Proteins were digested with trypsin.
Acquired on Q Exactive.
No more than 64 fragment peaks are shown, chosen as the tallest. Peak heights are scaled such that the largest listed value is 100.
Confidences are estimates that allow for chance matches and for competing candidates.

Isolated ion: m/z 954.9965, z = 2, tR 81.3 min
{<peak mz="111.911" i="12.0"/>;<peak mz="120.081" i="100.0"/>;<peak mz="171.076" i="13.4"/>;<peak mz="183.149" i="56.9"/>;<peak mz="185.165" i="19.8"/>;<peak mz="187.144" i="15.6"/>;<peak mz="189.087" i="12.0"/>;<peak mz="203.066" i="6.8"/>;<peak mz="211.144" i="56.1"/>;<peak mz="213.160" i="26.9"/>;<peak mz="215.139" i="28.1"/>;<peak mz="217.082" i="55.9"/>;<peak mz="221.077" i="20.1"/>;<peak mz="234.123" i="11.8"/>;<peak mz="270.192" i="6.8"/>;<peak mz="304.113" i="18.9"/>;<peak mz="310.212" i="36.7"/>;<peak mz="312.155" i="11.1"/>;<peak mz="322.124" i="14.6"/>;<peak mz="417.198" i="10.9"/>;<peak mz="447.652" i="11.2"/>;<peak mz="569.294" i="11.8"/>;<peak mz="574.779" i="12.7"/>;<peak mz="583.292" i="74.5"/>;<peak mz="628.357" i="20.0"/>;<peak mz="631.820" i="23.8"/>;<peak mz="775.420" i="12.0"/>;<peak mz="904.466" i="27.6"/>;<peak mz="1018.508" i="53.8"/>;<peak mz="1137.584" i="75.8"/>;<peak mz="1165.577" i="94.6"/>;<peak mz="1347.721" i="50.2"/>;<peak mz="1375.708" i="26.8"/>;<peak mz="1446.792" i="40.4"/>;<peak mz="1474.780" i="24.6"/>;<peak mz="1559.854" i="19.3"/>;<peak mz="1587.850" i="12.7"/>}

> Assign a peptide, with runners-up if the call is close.
RLPNFFENFPIVLTDS (0.99)

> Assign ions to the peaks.
F immonium 120.081 | int LP-CO 183.149 | int IV-CO 185.165 | int LT-CO 187.144 | int TD-CO 189.087 | y2-H2O 203.066 | int LP 211.144 | int IV 213.160 | int LT 215.139 | int TD 217.082 | y2 221.077 | b2 270.192 | y3-H2O 304.113 | int PIV 310.212 | y3 322.124 | y4-H2O 417.198 | b9-NH3++ 574.779 | b9++ 583.292 | b5 628.357 | b10++ 631.820 | b6 775.420 | b7 904.466 | b8 1018.508 | a9 1137.584 | b9 1165.577 | a11 1347.721 | b11 1375.708 | a12 1446.792 | b12 1474.780

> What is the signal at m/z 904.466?
What appears at m/z 904.466 is b7, namely the first 7 residues (RLPNFFE), charge 1+.